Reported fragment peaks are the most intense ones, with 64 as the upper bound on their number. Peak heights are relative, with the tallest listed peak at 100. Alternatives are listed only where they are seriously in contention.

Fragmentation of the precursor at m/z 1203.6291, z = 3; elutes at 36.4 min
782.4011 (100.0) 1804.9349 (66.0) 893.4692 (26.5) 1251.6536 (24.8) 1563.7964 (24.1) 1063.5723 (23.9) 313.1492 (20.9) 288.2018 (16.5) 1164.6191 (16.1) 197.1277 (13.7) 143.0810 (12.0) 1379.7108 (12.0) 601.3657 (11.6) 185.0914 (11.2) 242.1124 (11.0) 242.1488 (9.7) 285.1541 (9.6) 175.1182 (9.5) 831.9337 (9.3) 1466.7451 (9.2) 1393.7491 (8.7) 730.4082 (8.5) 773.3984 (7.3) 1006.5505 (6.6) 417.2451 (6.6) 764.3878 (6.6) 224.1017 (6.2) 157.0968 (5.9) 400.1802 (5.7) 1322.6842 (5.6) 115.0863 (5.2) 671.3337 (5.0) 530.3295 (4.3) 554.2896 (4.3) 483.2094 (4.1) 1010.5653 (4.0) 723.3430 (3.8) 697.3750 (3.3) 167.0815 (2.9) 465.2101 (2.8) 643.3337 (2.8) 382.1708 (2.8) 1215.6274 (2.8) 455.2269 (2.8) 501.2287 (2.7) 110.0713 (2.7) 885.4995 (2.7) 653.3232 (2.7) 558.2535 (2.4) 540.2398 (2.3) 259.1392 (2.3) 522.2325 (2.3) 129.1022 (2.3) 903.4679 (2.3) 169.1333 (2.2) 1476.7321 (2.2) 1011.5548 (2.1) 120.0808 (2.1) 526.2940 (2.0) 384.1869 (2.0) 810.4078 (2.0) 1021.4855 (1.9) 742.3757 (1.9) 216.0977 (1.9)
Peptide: NPTVEVDLYTAKGLFRAAVPSGASTGIYEALELR (confidence 90%)
Theoretical neutral mass: 3607.8886 Da | Precursor error: -6.4 ppm | Explained intensity: 85% | Bond coverage: 18 of 33 | Source protein: Gamma-enolase (ENO2, P09104) | Protein's organism: Homo sapiens | Observed mass: 3607.865 Da | Order not shown by the fragments: N1-T3, V4-R16
Fragment annotation: 175.12: y1, 288.20: y2, 417.25: y3, 530.33: y4, 601.37: y5, 730.41: y6, 893.47: y7, 1006.55: y8, 1063.57: y9, 1164.62: y10, 1251.65: y11, 1322.68: y12, 1379.71: y13, 1466.75: y14, 1563.80: y15, 782.40: y15++, 831.93: y16++, 313.15: b3, 1804.93: b16, 773.40: y15-H2O++, 285.15: a3, 115.09: int(AA-CO), 143.08: int(AA), 157.10: int(PS-CO), 167.08: int(PS-H2O), 169.13: int(VP-CO), 185.09: int(PS), 197.13: int(VP), 216.10: int(SGA), 224.10: int(PSG-H2O), 242.11: int(PSG), 242.15: int(AAV), 400.18: int(PSGAS), 501.23: int(PSGAST), 120.08: imm(F)

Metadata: This one is from Homo sapiens. Sample details: run type: fraction series; material: post-mortem brain tissue; clinical group: dementia; fraction: ERLIC fraction 04. Spectra were acquired by HCD fragmentation.